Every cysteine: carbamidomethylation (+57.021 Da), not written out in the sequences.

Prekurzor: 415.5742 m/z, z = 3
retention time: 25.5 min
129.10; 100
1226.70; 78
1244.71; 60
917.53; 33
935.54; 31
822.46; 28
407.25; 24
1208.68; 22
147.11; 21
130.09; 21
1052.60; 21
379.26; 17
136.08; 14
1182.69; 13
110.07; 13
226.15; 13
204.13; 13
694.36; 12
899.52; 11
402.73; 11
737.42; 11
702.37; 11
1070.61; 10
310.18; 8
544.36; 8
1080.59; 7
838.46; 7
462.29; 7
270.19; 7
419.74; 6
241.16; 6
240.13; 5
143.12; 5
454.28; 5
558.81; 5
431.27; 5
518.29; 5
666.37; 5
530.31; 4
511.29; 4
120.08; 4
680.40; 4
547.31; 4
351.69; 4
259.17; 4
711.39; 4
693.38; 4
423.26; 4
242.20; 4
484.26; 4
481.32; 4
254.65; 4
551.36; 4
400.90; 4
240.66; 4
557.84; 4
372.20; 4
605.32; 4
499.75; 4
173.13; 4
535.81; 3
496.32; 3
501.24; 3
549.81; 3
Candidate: RIHTGEKLYK (75%); RLHTGEKLYK (20%)
These differ only by I and L, which have the same mass.
Observed mass: 1243.701 Da
Fragment annotation for the first candidate: {"110.07": "H immonium", "129.10": "y1-H2O", "130.09": "y1-NH3", "136.08": "Y immonium", "147.11": "y1", "204.13": "b3²⁺", "242.20": "a2", "254.65": "b4²⁺", "270.19": "b2", "310.18": "y2", "379.26": "a3", "402.73": "b7-H2O²⁺", "407.25": "b3", "419.74": "y7²⁺", "423.26": "y3", "535.81": "y9-H2O²⁺", "547.31": "b5-H2O", "549.81": "b9²⁺", "551.36": "y4", "666.37": "a6", "680.40": "y5", "694.36": "b6", "737.42": "y6", "822.46": "b7", "838.46": "y7", "917.53": "b8-H2O", "935.54": "b8", "1070.61": "y9-H2O", "1080.59": "b9-H2O", "1244.71": "p"}

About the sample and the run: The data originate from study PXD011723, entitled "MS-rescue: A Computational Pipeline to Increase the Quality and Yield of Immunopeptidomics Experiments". The sample analysed here came from Homo sapiens. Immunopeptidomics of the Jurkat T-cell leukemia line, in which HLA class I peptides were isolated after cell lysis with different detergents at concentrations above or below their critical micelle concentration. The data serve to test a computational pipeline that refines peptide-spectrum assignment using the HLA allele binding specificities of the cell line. The samples were not digested with a protease. Data were collected on Orbitrap Fusion Lumos.